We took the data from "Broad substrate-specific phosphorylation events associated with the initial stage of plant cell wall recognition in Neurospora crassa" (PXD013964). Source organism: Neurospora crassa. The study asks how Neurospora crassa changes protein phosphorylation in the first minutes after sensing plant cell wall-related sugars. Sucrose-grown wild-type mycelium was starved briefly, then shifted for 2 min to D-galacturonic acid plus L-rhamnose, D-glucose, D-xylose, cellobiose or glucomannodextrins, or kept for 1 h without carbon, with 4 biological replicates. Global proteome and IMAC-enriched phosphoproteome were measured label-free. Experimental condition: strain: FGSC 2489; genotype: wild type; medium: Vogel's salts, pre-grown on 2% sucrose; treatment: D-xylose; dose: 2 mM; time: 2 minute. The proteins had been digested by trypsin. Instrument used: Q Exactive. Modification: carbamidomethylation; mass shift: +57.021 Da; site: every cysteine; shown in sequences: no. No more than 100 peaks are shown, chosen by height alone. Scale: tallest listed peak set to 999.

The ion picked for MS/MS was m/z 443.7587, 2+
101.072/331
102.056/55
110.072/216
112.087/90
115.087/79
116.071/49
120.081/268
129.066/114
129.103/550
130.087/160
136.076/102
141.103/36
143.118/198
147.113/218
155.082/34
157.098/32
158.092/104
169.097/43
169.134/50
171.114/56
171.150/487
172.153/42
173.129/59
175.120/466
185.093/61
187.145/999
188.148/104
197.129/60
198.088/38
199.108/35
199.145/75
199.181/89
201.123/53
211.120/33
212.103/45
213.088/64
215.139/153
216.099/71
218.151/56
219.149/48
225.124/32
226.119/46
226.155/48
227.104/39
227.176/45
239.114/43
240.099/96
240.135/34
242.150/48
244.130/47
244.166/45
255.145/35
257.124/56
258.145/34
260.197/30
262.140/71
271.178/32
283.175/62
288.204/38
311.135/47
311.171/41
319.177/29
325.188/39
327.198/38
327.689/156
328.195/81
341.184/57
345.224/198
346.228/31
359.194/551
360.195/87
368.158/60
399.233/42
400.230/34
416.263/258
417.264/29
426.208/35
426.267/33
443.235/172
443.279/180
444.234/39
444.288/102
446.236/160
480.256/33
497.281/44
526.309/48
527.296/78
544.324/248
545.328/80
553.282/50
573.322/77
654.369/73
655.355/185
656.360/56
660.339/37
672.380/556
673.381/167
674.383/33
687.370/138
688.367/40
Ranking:
1. TLQQAGIR, confident
Mods: none | Calculated monoisotopic mass: 885.5032 Da | Precursor error: -0.4 ppm | Intensity explained: 41% | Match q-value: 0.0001 | Source protein: Translation initiation factor eIF2B subunit delta (NCU01468, Q7RXW3) | Location: 325-332 | Species: Neurospora crassa | Neutral mass: 885.503 Da
Peak identities: [(101.072, "immonium Q"), (112.087, "immonium R-NH3"), (158.092, "y1-NH3"), (175.120, "y1"), (187.145, "a2"), (188.148, "a2 isotope"), (197.129, "b2-H2O"), (215.139, "b2"), (242.150, "internal AGI"), (257.124, "internal QAG"), (271.178, "y2-NH3"), (288.204, "y2"), (325.188, "b3-H2O"), (328.195, "y3-NH3"), (345.224, "y3"), (346.228, "y3 isotope"), (399.233, "y4-NH3"), (416.263, "y4"), (417.264, "y4 isotope"), (527.296, "y5-NH3"), (544.324, "y5"), (545.328, "y5 isotope"), (655.355, "y6-NH3"), (656.360, "y6-NH3 isotope"), (672.380, "y6"), (673.381, "y6 isotope"), (674.383, "y6 2nd isotope")]